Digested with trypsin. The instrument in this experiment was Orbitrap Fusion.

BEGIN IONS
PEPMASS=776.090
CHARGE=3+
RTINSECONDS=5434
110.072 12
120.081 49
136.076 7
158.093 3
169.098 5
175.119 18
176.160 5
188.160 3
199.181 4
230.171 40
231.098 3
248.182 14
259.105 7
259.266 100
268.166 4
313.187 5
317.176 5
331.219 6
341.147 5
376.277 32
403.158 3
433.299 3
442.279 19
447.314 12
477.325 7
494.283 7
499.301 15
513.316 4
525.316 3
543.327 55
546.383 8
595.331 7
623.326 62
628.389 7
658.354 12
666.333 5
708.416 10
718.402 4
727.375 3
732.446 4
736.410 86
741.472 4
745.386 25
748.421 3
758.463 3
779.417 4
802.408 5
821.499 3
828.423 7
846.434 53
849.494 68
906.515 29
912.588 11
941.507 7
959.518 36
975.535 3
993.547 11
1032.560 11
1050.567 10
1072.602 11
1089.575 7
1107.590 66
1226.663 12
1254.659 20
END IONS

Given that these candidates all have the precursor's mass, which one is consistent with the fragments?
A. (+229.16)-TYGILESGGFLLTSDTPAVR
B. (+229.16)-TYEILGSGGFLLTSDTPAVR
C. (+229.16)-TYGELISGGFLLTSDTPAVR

(+229.16)-TYEILGSGGFLLTSDTPAVR, option B. A count of matched b and y ions gives 15 for A, 18 for B and 15 for C.

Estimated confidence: 0.99
Fragment assignments:
175.119	y(1)
442.279	y(4)
543.327	y(5)
658.354	y(6)
745.386	y(7)
846.434	y(8)
959.518	y(9)
1072.602	y(10)
331.219	b(1)
494.283	b(2)
623.326	b(3)
736.410	b(4)
849.494	b(5)
906.515	b(6)
993.547	b(7)
1050.567	b(8)
1107.590	b(9)
1254.659	b(10)
158.093	y(1)-NH3
525.316	y(5)-H2O
727.375	y(7)-H2O
828.423	y(8)-H2O
941.507	y(9)-H2O
718.402	b(4)-H2O
975.535	b(7)-H2O
1032.560	b(8)-H2O
1089.575	b(9)-H2O
595.331	a(3)
708.416	a(4)
821.499	a(5)
1226.663	a(10)
169.098	int. PA
259.105	int. GSGG
268.166	int. PAV
120.081	Imm-F
136.076	Imm-Y
230.171	cleaved tag